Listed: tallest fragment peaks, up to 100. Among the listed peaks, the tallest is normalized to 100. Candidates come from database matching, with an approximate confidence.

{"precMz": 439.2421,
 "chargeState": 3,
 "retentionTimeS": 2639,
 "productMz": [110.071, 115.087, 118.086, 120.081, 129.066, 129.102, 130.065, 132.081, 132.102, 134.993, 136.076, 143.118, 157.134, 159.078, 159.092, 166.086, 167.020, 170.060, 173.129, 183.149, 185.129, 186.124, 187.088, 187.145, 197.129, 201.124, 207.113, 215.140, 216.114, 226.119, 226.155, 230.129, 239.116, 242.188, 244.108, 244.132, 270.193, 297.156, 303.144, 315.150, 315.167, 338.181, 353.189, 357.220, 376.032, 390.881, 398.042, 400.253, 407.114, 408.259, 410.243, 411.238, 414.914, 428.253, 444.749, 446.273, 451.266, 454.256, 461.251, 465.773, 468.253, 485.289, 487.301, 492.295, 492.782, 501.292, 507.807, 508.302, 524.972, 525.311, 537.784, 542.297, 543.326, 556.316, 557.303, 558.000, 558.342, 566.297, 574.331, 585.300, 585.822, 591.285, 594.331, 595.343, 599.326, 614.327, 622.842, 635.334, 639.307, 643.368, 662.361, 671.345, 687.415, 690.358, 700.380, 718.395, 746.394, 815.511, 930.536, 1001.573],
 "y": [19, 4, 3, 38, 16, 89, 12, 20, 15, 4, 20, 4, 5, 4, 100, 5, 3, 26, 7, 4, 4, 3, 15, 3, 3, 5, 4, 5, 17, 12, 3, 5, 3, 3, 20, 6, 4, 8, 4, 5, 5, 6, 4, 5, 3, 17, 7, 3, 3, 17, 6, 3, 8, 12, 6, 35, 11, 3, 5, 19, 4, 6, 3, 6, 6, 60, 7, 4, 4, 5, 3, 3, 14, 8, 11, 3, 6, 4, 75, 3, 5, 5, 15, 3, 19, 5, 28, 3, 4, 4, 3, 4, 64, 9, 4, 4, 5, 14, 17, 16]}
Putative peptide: AGWADKIQGRTI (confident, 99%)
Mods: none | Chemical formula: C58H94N18O17 | Precursor error: +0.0 ppm | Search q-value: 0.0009 | From protein: Aldehyde dehydrogenase 1A1 (ALDH1A1, P00352) | Location: 134-145 | Protein's organism: Homo sapiens | Observed mass: 1314.704 Da
Matched peaks:
129.066: b2
132.102: y1
159.092: immonium W
186.124: y3-H2O²⁺
215.140: y2-H2O
216.114: internal GW-CO
242.188: internal KI
244.108: internal GW
244.132: internal DK
315.167: internal ADK
408.259: y7²⁺
428.253: internal ADKI
446.273: y4
465.773: y8²⁺
492.782: y9-NH3²⁺
501.292: y9²⁺
556.316: y5-H2O
557.303: y5-NH3
574.331: y5
585.822: y10-NH3²⁺
594.331: y10²⁺
614.327: y11-NH3²⁺
622.842: y11²⁺
687.415: y6
815.511: y7
930.536: y8
1001.573: y9

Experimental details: Organisms in this study: Escherichia coli and Homo sapiens. Prep note: protease digestion skipped. Recorded with HCD fragmentation (instrument: Orbitrap Exploris 480).